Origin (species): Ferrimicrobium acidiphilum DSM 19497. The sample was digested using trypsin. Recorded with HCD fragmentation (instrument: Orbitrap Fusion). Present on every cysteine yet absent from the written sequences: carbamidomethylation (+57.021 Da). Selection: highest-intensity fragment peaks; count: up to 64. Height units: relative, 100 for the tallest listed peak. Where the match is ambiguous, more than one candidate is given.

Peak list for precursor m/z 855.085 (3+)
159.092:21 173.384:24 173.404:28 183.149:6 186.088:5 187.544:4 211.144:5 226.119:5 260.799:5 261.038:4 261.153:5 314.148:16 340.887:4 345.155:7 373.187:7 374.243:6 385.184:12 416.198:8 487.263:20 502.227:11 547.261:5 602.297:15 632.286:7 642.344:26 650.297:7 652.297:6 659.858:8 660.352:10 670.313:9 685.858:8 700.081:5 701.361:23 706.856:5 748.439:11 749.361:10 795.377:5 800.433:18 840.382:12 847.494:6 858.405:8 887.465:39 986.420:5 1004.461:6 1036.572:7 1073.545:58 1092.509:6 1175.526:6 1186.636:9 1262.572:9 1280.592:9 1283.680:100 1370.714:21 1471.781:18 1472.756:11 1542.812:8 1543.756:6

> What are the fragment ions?
1283.680 = y11, 1073.545 = y9, 887.465 = y8, 642.344 = y11^2, 701.361 = y6, 159.092 = imm W, 1370.714 = y12, 487.263 = y4, 1471.781 = y13, 800.433 = y7, 314.148 = b3, 602.297 = y5, 840.382 = b9-H2O, 385.184 = b4, 670.313 = b7, 1262.572 = b13-H2O, 1186.636 = y10, 1280.592 = b13, 1542.812 = y14, 858.405 = b9, 685.858 = y12^2, 373.187 = internal-WSV, 183.149 = internal-PI-CO, 1175.526 = b12-H2O, 1092.509 = b11, 652.297 = b7-H2O, 186.088 = b2, 211.144 = internal-PI

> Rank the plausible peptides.
NAQAGDLSTYATSPIWSVVDGPWK, probability 0.99

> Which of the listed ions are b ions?
b2, b3, b4, b7, b9, b11 and b13.

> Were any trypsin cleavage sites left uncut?
No.

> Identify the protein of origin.
Periplasmic oligopeptide-binding protein (oppA, A0A0D8FXN5), residues 245 to 268.

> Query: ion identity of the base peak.
It is y11 at m/z 1283.680: the last 11 residues (PIWSVVDGPWK), charge 1+.